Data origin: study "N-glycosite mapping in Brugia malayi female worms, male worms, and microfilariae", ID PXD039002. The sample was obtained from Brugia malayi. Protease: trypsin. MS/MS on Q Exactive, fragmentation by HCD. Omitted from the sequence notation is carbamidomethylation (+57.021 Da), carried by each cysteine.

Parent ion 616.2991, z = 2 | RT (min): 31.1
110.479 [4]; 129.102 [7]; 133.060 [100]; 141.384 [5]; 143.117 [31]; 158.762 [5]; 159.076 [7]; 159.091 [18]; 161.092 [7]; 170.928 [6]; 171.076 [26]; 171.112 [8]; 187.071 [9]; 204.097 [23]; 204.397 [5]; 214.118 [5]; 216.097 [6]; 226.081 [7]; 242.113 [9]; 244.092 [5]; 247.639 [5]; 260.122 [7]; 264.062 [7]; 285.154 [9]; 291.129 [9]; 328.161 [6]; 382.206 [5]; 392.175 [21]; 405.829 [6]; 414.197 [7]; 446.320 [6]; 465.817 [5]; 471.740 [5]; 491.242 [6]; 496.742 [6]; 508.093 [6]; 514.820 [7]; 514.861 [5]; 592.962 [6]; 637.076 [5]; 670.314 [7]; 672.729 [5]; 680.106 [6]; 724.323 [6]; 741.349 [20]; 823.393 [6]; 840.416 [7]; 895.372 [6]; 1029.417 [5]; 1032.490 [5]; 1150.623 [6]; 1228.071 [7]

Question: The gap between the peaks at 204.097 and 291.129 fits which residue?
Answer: Observed difference: 87.032. Matching residue: serine (S). Residue mass: 87.032.

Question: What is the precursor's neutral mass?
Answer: Computed: 1230.584 Da. Method: (m/z − 1.00728) × 2.

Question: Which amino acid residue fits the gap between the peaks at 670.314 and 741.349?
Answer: That is a gap of 71.035, so it matches alanine (A) (residue mass 71.037).

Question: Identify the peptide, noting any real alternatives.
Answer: AVNEQGAAVTSAN (99%)

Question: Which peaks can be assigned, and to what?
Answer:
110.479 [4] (n/a); 129.102 [7] (n/a); 133.060 [100] (y1+); 141.384 [5] (n/a); 143.117 [31] (a2+); 158.762 [5] (n/a); 159.076 [7] (int. SA); 159.091 [18] (n/a); 161.092 [7] (n/a); 170.928 [6] (n/a); 171.076 [26] (n/a); 171.112 [8] (b2+); 187.071 [9] (y2-NH3+); 204.097 [23] (y2+); 204.397 [5] (n/a); 214.118 [5] (int. VN); 216.097 [6] (int. NE-CO); 226.081 [7] (int. NE-H2O); 242.113 [9] (int. TSA-H2O); 244.092 [5] (int. NE); 247.639 [5] (n/a); 260.122 [7] (int. TSA); 264.062 [7] (n/a); 285.154 [9] (b3+); 291.129 [9] (y3+); 328.161 [6] (int. QGAA); 382.206 [5] (n/a); 392.175 [21] (y4+); 405.829 [6] (n/a); 414.197 [7] (b4+); 446.320 [6] (n/a); 465.817 [5] (n/a); 471.740 [5] (n/a); 491.242 [6] (y5+); 496.742 [6] (n/a); 508.093 [6] (n/a); 514.820 [7] (n/a); 514.861 [5] (n/a); 592.962 [6] (n/a); 637.076 [5] (n/a); 670.314 [7] (b7+); 672.729 [5] (n/a); 680.106 [6] (n/a); 724.323 [6] (b8-NH3+); 741.349 [20] (b8+); 823.393 [6] (b9-NH3+); 840.416 [7] (b9+); 895.372 [6] (n/a); 1029.417 [5] (n/a); 1032.490 [5] (n/a); 1150.623 [6] (n/a); 1228.071 [7] (n/a)

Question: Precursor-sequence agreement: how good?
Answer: The mass error is -0.3 ppm, as the calculated m/z is 616.2993.

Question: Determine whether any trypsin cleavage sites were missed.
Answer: No, none.

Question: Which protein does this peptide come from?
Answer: Prion-like-, putative (Bma-ketn-1, A0A4E9FQM8), residues 2672 to 2684.